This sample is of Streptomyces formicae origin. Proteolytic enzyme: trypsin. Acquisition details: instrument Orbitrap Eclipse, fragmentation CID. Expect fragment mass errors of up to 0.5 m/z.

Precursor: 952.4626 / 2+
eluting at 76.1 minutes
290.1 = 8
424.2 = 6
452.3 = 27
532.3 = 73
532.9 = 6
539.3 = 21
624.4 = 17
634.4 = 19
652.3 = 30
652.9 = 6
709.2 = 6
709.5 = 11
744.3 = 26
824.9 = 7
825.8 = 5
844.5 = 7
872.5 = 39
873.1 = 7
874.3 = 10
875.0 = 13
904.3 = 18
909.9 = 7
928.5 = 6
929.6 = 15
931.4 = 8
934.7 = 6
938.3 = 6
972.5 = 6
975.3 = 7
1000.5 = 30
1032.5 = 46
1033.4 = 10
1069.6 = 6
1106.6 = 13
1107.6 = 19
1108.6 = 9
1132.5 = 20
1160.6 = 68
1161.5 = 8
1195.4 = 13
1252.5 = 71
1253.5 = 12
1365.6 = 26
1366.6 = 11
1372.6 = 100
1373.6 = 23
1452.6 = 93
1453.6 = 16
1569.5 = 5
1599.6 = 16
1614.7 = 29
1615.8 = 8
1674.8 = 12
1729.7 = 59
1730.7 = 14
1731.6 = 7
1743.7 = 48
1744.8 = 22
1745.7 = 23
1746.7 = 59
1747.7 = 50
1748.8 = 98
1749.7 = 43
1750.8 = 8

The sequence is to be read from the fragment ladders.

Precursor: m/z 952.4626; charge: 2+; neutral mass: 1902.911 Da.

y ions: C-terminus first, starting mass water plus a proton (19.018):
y2 290.1: +271.1 = tentatively D + R, order unknown
y4 532.3: +242.2 = tentatively E + L/I, or N + Q, order unknown
y6 744.3: +212.0 = tentatively D + P, or L/I + V, order unknown
y7 904.3: +160.0 = C(+57.02)
y8 975.3: +71.0 = A
y9 1032.5: +57.2 = G
y10 1195.4: +162.9 = Y
y11 1252.5: +57.1 = G
y12 1365.6: +113.1 = L/I
y13 1452.6: +87.0 = S
Mass difference, last y ion to MH+: 451.3 = F with the terminal +304.21

b series, read from the N-terminus, beginning at a proton (1.007):
b1 452.3: +451.3 = F with the terminal +304.21
b2 539.3: +87.0 = S
b3 652.3: +113.0 = L/I
b4 709.5: +57.2 = G
b5 872.5: +163.0 = Y
b6 929.6: +57.1 = G
b7 1000.5: +70.9 = A
b8 1160.6: +160.1 = C(+57.02)
b10 1372.6: +212.0 = tentatively D + P, or L/I + V, order unknown
b12 1614.7: +242.1 = tentatively E + L/I, or N + Q, order unknown
b13 1729.7: +115.0 = D
From the last b ion up to MH+ less water: 156.2 = R

What the steps support is (tmtpro)-FSLGYGAC(cam){212.0}{242.1}DR; they leave the rest open. Any L could be I.

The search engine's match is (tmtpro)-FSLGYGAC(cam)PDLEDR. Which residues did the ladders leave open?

PD accounts for the 212.0 gap (calc. 212.080).
LE accounts for the 242.1 gap (calc. 242.127).
Calculated mass 1902.911 Da; observed 1902.911 Da.

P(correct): 0.99
Annotated peaks: 290.1 -> y2, 532.3 -> y4, 744.3 -> y6, 904.3 -> y7, 975.3 -> y8, 1032.5 -> y9, 1195.4 -> y10, 1252.5 -> y11, 1365.6 -> y12, 1452.6 -> y13, 452.3 -> b1, 539.3 -> b2, 652.3 -> b3, 709.5 -> b4, 872.5 -> b5, 929.6 -> b6, 1000.5 -> b7, 1160.6 -> b8, 1372.6 -> b10, 1614.7 -> b12, 1729.7 -> b13, 634.4 -> b3-H2O, 424.2 -> a1, 624.4 -> a3, 844.5 -> a5, 972.5 -> a7, 1132.5 -> a8, 1033.4 -> y9 iso1, 1161.5 -> b8 iso1, 1253.5 -> y11 iso1, 1366.6 -> y12 iso1, 1373.6 -> b10 iso1, 1453.6 -> y13 iso1, 1615.8 -> b12 iso1, 1730.7 -> b13 iso1